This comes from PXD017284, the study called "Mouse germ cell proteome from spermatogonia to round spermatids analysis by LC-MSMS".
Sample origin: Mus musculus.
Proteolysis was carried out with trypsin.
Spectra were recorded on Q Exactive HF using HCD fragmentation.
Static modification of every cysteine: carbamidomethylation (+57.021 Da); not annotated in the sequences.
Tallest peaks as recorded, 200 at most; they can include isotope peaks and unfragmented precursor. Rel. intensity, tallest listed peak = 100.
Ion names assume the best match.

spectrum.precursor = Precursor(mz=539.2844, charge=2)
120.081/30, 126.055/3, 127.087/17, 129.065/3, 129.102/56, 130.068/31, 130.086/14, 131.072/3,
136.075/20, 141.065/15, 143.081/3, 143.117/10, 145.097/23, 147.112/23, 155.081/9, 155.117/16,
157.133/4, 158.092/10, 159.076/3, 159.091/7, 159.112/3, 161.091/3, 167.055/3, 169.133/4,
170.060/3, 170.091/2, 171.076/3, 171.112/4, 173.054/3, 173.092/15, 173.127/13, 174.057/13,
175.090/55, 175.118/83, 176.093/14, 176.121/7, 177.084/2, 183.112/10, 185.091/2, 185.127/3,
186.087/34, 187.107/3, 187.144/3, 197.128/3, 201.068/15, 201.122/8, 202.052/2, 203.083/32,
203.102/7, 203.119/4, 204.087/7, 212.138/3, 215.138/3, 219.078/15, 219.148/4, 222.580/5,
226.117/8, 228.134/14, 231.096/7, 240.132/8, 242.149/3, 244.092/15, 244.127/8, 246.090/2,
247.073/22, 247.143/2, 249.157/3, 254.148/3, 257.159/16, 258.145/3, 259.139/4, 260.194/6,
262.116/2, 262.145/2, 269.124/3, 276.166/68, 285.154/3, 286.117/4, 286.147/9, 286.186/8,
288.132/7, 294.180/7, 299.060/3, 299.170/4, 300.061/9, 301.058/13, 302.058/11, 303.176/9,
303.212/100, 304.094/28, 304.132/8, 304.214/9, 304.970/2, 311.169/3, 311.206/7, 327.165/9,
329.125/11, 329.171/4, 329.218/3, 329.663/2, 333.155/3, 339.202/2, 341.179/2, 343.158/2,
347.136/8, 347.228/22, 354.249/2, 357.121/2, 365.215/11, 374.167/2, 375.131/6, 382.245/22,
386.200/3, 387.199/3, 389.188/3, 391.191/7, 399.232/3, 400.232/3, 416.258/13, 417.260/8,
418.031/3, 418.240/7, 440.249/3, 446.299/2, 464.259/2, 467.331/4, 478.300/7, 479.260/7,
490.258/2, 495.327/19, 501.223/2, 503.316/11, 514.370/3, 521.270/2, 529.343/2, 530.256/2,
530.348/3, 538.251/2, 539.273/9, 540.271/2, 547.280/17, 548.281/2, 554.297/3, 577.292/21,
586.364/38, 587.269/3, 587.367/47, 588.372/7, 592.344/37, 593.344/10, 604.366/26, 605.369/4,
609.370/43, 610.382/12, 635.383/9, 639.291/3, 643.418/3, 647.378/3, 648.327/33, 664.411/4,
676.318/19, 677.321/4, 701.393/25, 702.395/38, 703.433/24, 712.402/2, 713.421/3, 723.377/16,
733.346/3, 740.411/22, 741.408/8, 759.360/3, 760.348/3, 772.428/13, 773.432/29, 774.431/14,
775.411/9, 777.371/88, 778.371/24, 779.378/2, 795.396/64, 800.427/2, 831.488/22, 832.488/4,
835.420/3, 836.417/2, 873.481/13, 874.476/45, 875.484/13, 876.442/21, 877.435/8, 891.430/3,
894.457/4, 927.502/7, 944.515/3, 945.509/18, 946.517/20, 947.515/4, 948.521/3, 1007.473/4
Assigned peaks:
129.10 → y1-18
304.09 → b3
604.37 → y6
703.43 → y7
147.11 → y1
831.49 → y9
347.23 → y3
247.07 → b2
946.52 → y10
219.08 → a2
130.09 → y1-17
503.32 → y5
347.14 → a4
260.19 → y2
375.13 → b4
832.49 → y9+i
605.37 → y6+i
947.52 → y10+i
948.52 → y10+2i
329.22 → y3-18
357.12 → b4-18
446.30 → y4
Match: MDGAVTGVSIK, probable
Elemental formula: C45H80N12O16S
Mass error: +0.6 ppm
Share of listed intensity explained: 14%
Backbone bonds with an ion: 10 of 10
Observed mass: 1076.554 Da
Likely co-fragmented peptide: GGAVFASVDTR (2+, m/z 540.28): y1 175.12, b3 186.09, y2 276.17, b4 285.15, y3 391.19, y4 490.26, y5 577.29, y6 648.33, y7 795.40